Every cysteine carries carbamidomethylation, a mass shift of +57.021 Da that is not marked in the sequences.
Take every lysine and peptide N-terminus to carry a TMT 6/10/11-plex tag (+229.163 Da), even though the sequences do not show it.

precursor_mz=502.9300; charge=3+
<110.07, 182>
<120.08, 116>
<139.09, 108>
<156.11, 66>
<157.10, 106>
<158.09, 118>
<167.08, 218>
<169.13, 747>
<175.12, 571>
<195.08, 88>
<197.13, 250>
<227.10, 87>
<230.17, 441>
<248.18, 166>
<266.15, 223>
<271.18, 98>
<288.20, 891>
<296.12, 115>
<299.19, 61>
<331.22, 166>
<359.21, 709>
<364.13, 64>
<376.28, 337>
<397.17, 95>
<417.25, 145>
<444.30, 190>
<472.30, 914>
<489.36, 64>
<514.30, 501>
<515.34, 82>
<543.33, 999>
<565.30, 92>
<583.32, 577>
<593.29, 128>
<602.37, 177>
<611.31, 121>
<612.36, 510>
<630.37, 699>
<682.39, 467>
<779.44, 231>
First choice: ELASPVS(ph)PELR (prob. 0.99)
Modifications: phosphorylation on S7; Theoretical neutral mass: 1505.7694 Da; Precursor mass error: -0.8 ppm; Matched intensity: 81%; Bonds covered: 8 of 10; Source protein: E3 ubiquitin-protein ligase UBR4 (UBR4, Q5T4S7); Location: 175-185; Precursor neutral mass: 1505.768 Da
Peaks accounted for:
<110.07, 182> = none
<120.08, 116> = none
<139.09, 108> = none
<156.11, 66> = none
<157.10, 106> = none
<158.09, 118> = y1-17
<167.08, 218> = none
<169.13, 747> = int. PV-28
<175.12, 571> = y1
<195.08, 88> = none
<197.13, 250> = int. PV
<227.10, 87> = int. PE
<230.17, 441> = cleaved tag
<248.18, 166> = none
<266.15, 223> = none
<271.18, 98> = y2-17
<288.20, 891> = y2
<296.12, 115> = none
<299.19, 61> = none
<331.22, 166> = a1
<359.21, 709> = b1
<364.13, 64> = int. PVS(ph)
<376.28, 337> = none
<397.17, 95> = none
<417.25, 145> = y3
<444.30, 190> = a2
<472.30, 914> = b2
<489.36, 64> = none
<514.30, 501> = y4
<515.34, 82> = a3
<543.33, 999> = b3
<565.30, 92> = none
<583.32, 577> = y5-98
<593.29, 128> = none
<602.37, 177> = a4
<611.31, 121> = none
<612.36, 510> = b4-18
<630.37, 699> = b4
<682.39, 467> = y6-98
<779.44, 231> = y7-98

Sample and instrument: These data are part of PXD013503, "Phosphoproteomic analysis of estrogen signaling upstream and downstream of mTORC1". This sample is of Homo sapiens origin. Conditions of this sample: strain: MCF-7; material: cells; mixed conditions: estrogen; estrogen plus rapamycin. These spectra were measured on Q Exactive.